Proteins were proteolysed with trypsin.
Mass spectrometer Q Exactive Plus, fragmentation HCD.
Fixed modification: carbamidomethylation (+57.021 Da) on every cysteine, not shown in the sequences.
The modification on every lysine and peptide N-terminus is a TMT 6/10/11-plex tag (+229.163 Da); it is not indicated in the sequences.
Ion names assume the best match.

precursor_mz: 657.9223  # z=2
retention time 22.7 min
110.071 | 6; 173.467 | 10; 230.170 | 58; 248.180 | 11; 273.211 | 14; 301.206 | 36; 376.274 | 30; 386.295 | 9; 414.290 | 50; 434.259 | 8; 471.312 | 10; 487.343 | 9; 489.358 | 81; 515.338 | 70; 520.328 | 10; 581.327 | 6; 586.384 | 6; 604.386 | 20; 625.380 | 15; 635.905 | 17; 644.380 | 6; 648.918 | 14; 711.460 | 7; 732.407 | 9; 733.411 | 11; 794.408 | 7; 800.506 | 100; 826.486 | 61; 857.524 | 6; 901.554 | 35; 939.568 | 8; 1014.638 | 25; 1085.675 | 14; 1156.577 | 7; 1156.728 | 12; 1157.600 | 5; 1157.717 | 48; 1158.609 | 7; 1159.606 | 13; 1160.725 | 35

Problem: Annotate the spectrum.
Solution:
  230.17 intact tag
  273.21 a1
  301.21 b1
  376.27 y1
  386.30 a2
  414.29 b2
  487.34 a3
  489.36 y2
  515.34 b3
  604.39 y3
  648.92 precursor-H2O^2
  711.46 b5
  800.51 y5
  826.49 b6
  901.55 y6
  939.57 b7
  1014.64 y7

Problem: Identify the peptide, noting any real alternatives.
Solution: ALTPVDLK
Reliability: 99%
Other contenders: -

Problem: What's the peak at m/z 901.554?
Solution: The peak at m/z 901.554 is assigned to y6, which represents the last 6 residues (TPVDLK), charge 1+.

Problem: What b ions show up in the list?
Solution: b1, b2, b3, b5, b6 and b7.

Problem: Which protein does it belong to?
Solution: Uncharacterized protein (CTHT_0060050, G0SEX6, Chaetomium thermophilum), residues 114 to 121.

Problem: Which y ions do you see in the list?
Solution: y1, y2, y3, y5, y6 and y7.